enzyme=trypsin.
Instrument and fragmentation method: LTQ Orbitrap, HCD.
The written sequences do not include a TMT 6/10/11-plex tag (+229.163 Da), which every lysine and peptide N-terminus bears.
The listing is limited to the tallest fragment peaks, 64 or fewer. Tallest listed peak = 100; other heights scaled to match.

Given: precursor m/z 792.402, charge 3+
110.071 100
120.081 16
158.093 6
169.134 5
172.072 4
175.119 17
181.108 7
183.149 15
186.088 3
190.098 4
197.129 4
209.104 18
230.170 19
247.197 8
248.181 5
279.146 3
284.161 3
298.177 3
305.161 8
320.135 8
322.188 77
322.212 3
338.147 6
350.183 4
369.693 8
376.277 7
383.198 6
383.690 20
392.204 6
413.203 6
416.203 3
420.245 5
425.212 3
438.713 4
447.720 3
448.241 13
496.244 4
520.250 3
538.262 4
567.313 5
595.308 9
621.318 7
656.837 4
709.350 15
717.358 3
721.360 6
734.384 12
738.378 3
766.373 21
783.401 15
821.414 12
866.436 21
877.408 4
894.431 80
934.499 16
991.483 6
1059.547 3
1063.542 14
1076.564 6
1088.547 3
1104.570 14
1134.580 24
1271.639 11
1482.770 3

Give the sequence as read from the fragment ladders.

From precursor m/z 792.402 and charge 3+, the neutral mass comes to 2374.184 Da.

y ions: C-terminus first, starting mass water plus a proton (19.018):
y1 175.119: +156.101 = R
y2 322.188: +147.069 = F
y4 538.262: +216.074 = a gap consistent with C + L/I, or D + T, or E + S
y6 734.384: +196.122 = a gap consistent with P + V
y7 821.414: +87.030 = S
y8 934.499: +113.085 = L/I
y9 1063.542: +129.043 = E
y10 1134.580: +71.038 = A
y11 1271.639: +137.059 = H
MH+ minus the last y ion: 1103.55 = a gap of unknown composition

b ions, from the N-terminus, starting at a proton (1.007):
b 448.241: +447.234 = a gap consistent with A + M(+15.99), or M + S, after taking off the terminal +229.16
b 595.308: +147.067 = F
b 709.350: +114.042 = N
b 766.373: +57.023 = G
b 894.431: +128.058 = Q
b 991.483: +97.052 = P
b 1104.570: +113.087 = L/I

Sequence with mass gaps: (447.234 Da)FNGQPLHAELS(196.122 Da)(216.074 Da)FR. L = Leu or Ile.

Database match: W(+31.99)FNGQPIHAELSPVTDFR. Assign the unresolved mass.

The gap of 447.234 is (+229.16)-W(+31.99), calculated 447.232.
The gap of 196.122 is PV, calculated 196.121.
The gap of 216.074 is TD, calculated 216.075.
The peptide's calculated mass is 2374.191 Da.

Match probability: 0.90
Matched peaks: immonium H (110.071), b5 (894.431), y2 (322.188), y10 (1134.580), b4 (766.373), a5 (866.436), whole tag (230.170), HA internal (209.104), y1 (175.119), immonium F (120.081), y8 (934.499), b3 (709.350), y9 (1063.542), b7 (1104.570), b1 (448.241), y7 (821.414), y6 (734.384), y11 (1271.639), b2 (595.308), HAE-H2O internal (320.135), y2-NH3 (305.161), b8²⁺ (621.318), HA-CO internal (181.108), b10²⁺ (721.360), PVTD internal (413.203), HAE internal (338.147), y1-NH3 (158.093), b6 (991.483), a1 (420.245), PV-CO internal (169.134), a2 (567.313), b5-NH3 (877.408), PV internal (197.129), b9²⁺ (656.837), NG internal (172.072), y4 (538.262), a4 (738.378), y6-NH3 (717.358), GQ internal (186.088), LSP internal (298.177), SPV internal (284.161), y4-H2O (520.250)